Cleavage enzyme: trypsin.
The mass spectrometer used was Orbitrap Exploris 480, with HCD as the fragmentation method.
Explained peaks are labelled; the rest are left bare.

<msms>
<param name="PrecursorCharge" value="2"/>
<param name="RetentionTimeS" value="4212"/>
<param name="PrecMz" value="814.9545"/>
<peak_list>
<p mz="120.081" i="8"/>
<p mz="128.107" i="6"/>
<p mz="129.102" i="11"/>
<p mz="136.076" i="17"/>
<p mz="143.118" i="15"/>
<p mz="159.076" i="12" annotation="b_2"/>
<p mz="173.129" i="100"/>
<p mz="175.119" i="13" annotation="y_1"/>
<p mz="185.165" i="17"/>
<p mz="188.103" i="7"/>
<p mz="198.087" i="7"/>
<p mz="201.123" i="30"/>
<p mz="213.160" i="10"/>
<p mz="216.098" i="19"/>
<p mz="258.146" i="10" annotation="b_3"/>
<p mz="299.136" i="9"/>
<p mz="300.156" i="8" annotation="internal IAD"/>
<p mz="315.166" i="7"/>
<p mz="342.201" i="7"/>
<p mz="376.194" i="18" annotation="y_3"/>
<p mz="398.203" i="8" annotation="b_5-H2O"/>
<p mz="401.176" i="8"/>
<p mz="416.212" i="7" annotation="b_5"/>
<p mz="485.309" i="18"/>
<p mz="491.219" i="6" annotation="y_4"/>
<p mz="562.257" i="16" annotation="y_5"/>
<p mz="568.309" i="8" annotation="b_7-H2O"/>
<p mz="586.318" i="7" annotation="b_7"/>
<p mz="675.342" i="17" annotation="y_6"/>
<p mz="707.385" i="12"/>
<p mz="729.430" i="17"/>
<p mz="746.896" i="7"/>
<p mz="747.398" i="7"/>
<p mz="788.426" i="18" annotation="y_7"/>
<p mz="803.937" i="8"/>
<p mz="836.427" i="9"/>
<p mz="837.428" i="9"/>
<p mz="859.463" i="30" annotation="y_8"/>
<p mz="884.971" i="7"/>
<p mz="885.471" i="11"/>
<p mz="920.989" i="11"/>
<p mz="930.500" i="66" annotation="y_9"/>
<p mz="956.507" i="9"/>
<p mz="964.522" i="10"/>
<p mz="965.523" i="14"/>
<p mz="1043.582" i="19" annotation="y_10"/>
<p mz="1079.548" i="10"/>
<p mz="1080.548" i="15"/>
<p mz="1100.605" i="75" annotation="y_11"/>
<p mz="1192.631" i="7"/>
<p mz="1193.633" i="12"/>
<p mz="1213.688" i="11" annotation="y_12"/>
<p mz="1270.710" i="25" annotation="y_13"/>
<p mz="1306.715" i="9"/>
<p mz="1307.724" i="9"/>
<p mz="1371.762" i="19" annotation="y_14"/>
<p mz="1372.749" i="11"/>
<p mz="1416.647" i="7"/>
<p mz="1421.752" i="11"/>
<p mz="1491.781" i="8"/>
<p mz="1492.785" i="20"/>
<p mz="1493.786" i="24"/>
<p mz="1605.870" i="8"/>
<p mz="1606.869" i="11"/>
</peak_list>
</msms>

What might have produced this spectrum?
- SAVTGLGIAALIADSNR	0.99

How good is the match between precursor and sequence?
Against the calculated m/z of 814.9519, the error is +3.1 ppm.